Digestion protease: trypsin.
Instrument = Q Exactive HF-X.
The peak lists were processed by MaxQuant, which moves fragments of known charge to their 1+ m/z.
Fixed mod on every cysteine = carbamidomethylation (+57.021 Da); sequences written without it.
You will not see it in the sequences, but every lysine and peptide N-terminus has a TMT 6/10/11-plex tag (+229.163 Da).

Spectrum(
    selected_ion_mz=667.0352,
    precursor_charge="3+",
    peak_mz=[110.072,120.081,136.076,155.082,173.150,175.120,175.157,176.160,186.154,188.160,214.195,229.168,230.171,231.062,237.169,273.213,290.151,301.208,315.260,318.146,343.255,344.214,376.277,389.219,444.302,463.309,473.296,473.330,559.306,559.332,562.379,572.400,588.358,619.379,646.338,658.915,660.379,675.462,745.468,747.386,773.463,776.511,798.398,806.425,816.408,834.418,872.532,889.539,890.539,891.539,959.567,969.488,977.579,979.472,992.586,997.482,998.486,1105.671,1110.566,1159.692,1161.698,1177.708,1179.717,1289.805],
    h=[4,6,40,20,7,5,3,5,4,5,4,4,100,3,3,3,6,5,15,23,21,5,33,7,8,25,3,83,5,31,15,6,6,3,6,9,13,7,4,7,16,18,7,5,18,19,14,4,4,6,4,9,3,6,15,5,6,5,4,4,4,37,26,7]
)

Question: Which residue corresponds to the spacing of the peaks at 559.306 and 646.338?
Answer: The two peaks differ by 87.032; this matches serine (S), residue mass 87.032.

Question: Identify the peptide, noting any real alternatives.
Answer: NSQSTSYLPGYVPK
Confidence in the match: near certain, 99%

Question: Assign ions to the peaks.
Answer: 230.17 = cleaved tag, 473.33 = y2, 136.08 = immonium Y, 376.28 = y1, 318.15 = int. PGY, 834.42 = b6, 816.41 = b6-H2O, 969.49 = a7, 747.39 = b5, 979.47 = b7-H2O, 572.40 = y3, 646.34 = b4, 559.31 = b3, 806.43 = a6, 997.48 = b7, 344.21 = b1, 1110.57 = b8, 889.54 = y6, 237.17 = y2^2

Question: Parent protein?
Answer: Large ribosomal subunit protein bL21m (MRPL21, Q7Z2W9), residues 40 to 53.

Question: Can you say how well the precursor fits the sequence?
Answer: Theoretical m/z 667.0349; mass error +0.5 ppm.

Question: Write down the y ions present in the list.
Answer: y1, y2, y3 and y6.

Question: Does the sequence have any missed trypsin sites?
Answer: No, none.